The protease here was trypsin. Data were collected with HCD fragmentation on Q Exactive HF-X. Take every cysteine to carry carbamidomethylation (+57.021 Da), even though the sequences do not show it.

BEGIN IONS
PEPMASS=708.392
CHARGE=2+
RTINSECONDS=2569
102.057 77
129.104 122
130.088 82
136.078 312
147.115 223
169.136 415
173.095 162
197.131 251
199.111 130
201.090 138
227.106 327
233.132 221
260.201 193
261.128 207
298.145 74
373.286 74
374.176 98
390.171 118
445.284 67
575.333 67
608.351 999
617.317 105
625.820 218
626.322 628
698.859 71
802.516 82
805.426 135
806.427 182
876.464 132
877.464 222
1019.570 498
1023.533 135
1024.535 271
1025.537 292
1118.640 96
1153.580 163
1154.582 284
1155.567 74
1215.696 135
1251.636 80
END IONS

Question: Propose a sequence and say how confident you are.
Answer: AEPVGCTNTIILK
Confidence in the match: 99%

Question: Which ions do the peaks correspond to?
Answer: imm E 102.057, y1-H2O 129.104, y1-NH3 130.088, y1 147.115, a2 173.095, b2 201.090, y2 260.201, b3 298.145, y3 373.286, y11^2 608.351, y7 802.516, y9 1019.570, y10 1118.640, y11 1215.696

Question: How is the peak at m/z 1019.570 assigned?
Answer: The ion y9 accounts for m/z 1019.570: the last 9 residues (GCTNTIILK), charge 1+.

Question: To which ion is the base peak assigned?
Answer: Peak at m/z 608.351, assigned y11^2: the last 11 residues (PVGCTNTIILK), charge 2+.

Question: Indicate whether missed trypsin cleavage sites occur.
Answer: No, none.